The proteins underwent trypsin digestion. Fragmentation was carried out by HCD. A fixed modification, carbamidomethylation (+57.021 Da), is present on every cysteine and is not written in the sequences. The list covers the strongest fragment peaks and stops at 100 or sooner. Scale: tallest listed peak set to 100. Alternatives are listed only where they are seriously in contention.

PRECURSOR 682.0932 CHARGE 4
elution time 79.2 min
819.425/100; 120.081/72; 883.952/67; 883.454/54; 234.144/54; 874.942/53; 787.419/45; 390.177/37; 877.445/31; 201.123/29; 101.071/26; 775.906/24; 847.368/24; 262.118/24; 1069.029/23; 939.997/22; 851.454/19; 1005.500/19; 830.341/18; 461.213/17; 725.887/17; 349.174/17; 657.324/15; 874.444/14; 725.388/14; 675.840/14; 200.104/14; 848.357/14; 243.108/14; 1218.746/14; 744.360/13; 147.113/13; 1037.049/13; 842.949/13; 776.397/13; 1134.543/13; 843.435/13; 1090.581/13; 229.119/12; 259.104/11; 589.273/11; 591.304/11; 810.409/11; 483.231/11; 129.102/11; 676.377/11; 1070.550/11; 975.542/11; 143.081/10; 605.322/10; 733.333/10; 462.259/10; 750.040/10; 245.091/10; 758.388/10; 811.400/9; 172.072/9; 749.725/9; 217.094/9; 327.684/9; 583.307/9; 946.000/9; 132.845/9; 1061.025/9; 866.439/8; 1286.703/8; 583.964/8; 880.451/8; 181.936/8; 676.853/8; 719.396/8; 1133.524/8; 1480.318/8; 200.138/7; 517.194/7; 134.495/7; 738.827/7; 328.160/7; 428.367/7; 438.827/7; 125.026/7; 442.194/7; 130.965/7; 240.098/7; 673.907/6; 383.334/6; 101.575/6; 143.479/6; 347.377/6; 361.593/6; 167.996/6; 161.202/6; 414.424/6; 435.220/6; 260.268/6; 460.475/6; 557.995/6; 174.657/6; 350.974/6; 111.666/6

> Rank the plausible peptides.
FNQAQSGNIQSTVM[Oxidation]LDKQKELDSK
Confidence: 99%
Next best: none found

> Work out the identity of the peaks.
Imm-Q	101.071
Imm-F	120.081
y1-H2O+	129.102
y1+	147.113
int. GN	172.072
int. QA	200.104
int. TV	201.123
int. LD	229.119
y2+	234.144
int. NQ	243.108
b2-NH3+	245.091
int. SGN	259.104
b2+	262.118
int. QAQ	328.160
y3+	349.174
b3+	390.177
b4+	461.213
y4+	462.259
b5+	589.273
y5+	591.304
y11++	675.840
y6+	719.396
y12++	725.388
y12++ M+1	725.887
b7+	733.333
y13++	775.906
y14-H2O++	810.409
y14++	819.425
b8-NH3+	830.341
b8+	847.368
y15-CH4SO++	851.454
y15-H2O++	874.444
y15-NH3++	874.942
y15++	883.454
y15++ M+1	883.952
y16++	939.997
y8+	975.542
y19-CH4SO++	1037.049
y19++	1069.029
y9+	1090.581
y11-CH4SO+	1286.703

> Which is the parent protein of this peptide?
Signal transducer and activator of transcription 1-alpha/beta (STAT1, P42224), residues 122 to 145.

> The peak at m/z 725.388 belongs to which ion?
The signal at m/z 725.388 corresponds to y12++, namely the last 12 residues (VMLDKQKELDSK), charge 2+.

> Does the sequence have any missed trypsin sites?
Yes: after K17 and K19 (2 in all).